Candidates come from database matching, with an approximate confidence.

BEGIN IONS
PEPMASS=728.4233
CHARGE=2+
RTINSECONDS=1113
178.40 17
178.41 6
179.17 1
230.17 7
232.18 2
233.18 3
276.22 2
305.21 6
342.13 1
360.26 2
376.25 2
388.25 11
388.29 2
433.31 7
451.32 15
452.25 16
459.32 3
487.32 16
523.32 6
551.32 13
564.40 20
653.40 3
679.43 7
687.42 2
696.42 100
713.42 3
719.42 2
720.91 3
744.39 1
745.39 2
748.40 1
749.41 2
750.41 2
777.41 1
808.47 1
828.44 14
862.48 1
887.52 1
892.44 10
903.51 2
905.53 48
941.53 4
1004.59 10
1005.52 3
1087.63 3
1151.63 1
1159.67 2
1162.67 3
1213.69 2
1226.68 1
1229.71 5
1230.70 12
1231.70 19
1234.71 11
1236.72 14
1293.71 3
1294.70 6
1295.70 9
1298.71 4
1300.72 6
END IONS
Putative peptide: [TMTpro]-M[Oxidation]VPEDIK[TMTpro] (90%)
Modifications: a TMTpro tag on the N-terminus, oxidation on M1 and a TMTpro tag on K7 | Molecular formula: C52[13C]14H112N10[15N]4O19S | Matched intensity: 63% | Neutral mass: 1454.832 Da
Peaks accounted for: 451.32: y1+; 564.40: y2+; 679.43: y3+; 808.47: y4+; 905.53: y5+; 1004.59: y6+; 452.25: b1+; 551.32: b2+; 777.41: b4+; 892.44: b5+; 1005.52: b6+; 433.31: y1-H2O+; 887.52: y5-H2O+; 487.32: b2-CH4SO+; 713.42: b4-CH4SO+; 828.44: b5-CH4SO+; 941.53: b6-CH4SO+; 523.32: a2+; 696.42: parent-CH4SO++; 719.42: parent-H2O++; 342.13: int PED; 305.21: intact tag

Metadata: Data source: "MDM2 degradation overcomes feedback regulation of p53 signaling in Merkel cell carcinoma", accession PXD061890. The analysed material came from Homo sapiens. Enzyme used for proteolysis: trypsin. Spectra were acquired by HCD fragmentation; the instrument was Orbitrap Fusion Lumos.